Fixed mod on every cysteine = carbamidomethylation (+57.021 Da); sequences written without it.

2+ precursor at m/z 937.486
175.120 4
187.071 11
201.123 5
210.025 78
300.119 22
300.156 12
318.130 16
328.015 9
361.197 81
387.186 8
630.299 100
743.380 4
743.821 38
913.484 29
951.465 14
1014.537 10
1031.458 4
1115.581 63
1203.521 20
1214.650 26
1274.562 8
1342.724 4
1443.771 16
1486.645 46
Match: TSEITQVTTPDLHLYR [99%]
Modifications: none
Explained intensity: 32%
Precursor neutral mass: 1872.957 Da
Stretches of unproven order: T1-E3, P10-Y15
Annotation: [(175.120, "y1 +R"), (913.484, "y7"), (1014.537, "y8 +T"), (1115.581, "y9 +T"), (1214.650, "y10 +V"), (1342.724, "y11 +Q"), (1443.771, "y12 +T"), (318.130, "b3 +TSE"), (300.119, "b3-H2O"), (300.156, "int. TTP")]

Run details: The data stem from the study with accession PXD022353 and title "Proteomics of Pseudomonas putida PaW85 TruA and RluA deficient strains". Derived from Pseudomonas putida KT2440. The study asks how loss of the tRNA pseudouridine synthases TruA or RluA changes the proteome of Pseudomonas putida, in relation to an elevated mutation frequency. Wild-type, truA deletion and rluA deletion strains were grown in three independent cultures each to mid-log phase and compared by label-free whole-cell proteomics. Experimental condition: strain: PaW85 (KT2440 isogenic); material: whole cells; genotype: truA deletion; medium: M9 glucose + casamino acids; time: mid-log phase. The protein sample was treated with trypsin for digestion. Spectrometer: LTQ Orbitrap XL.